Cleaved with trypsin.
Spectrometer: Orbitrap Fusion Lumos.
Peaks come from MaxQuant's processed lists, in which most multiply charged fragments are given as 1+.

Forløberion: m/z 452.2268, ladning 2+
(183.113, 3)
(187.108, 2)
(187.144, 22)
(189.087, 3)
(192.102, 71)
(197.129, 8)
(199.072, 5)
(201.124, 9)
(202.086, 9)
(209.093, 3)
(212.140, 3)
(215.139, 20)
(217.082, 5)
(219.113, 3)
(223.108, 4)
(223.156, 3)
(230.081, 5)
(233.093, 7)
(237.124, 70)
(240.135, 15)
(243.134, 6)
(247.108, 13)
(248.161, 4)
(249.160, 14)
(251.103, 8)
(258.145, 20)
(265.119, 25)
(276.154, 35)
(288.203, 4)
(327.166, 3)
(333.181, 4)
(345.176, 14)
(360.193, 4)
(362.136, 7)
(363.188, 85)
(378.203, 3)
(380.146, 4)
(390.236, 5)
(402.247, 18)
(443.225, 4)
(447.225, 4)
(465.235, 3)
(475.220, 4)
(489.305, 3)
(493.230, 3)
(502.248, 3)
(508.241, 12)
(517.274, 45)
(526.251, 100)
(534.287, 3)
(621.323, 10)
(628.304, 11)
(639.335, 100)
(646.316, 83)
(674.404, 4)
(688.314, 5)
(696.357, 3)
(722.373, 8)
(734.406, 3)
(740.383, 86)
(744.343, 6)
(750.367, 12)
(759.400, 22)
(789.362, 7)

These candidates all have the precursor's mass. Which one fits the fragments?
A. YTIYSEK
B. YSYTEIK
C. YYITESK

A = YTIYSEK. The b and y ion matches total 8 for A, 3 for B and 2 for C.

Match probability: 0.99
Ions assigned: y2 276.154, y3 363.188, y4 526.251, y5 639.335, y6 740.383, b2 265.119, b3 378.203, b5 628.304, y2-H2O 258.145, y3-H2O 345.176, y4-H2O 508.241, y5-H2O 621.323, y6-H2O 722.373, b2-H2O 247.108, b3-H2O 360.193, a2 237.124, parent-H2O++ 443.225, internal TI-CO 187.144, internal SE-CO 189.087, internal TI-H2O 197.129, internal SE-H2O 199.072, internal TI 215.139, internal SE 217.082, internal YS-CO 223.108, internal YS-H2O 233.093, internal YS 251.103, internal YSE-H2O 362.136, internal YSE 380.146, internal TIYS 465.235, internal IYSE 493.230